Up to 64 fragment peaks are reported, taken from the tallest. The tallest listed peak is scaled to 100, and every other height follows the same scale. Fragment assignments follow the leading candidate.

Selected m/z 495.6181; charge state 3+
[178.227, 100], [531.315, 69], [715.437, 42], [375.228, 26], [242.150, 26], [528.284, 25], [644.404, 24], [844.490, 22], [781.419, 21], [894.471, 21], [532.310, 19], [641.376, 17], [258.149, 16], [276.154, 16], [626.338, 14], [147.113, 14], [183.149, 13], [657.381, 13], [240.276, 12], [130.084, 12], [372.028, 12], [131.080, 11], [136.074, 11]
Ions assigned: 130.084 y_1-NH3; 131.080 a_2; 147.113 y_1; 242.150 int LQ; 258.149 y_2-H2O; 276.154 y_2; 375.228 y_3; 528.284 b_5; 531.315 y_5; 641.376 b_6; 644.404 y_6; 715.437 y_7; 844.490 y_8
Rank 1: SALQQLEALGVVEK - confident
Modifications: none; Bonds covered: 8 of 13; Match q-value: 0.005; Order taken from the database: S1-Q5, G10-V11

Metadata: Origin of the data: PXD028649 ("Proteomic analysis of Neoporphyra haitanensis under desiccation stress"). The sample originates from Pyropia haitanensis. The study asks how the intertidal red alga Neoporphyra haitanensis responds at the protein level to desiccation and rehydration cycling. Thalli were air-dried to set relative water contents and then rehydrated. These runs compare fully hydrated thalli with thalli dried to 5% relative water content, using label-free proteomics. Sample conditions: material: thalli; treatment: hydrated (control). The digesting enzyme was trypsin. Which instrument and fragmentation? Orbitrap Fusion Lumos and HCD.